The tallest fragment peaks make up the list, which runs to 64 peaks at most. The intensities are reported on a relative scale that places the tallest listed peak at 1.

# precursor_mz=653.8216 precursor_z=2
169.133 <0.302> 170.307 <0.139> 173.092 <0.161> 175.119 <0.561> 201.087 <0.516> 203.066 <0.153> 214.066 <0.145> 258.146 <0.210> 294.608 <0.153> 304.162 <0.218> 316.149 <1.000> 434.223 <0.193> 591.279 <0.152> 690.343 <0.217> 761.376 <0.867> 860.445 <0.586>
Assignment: SDLMVAVSAEER
P(correct): 0.99
Elemental formula: C53H91N15O21S
Calculated monoisotopic mass: 1305.6235 Da
Explained intensity: 83%
Measured neutral mass: 1305.629 Da
Interpreted peaks: 173.092 internal-AE-CO | 175.119 y1 | 201.087 internal-AE | 203.066 b2 | 258.146 internal-AVS | 304.162 y2 | 316.149 b3 | 591.279 y5 | 690.343 y6 | 761.376 y7 | 860.445 y8

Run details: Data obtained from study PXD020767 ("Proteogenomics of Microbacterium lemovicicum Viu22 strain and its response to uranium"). The sample analysed here came from Microbacterium sp. LEw-1055. Enzyme used for proteolysis: trypsin. Data were collected on Q Exactive HF.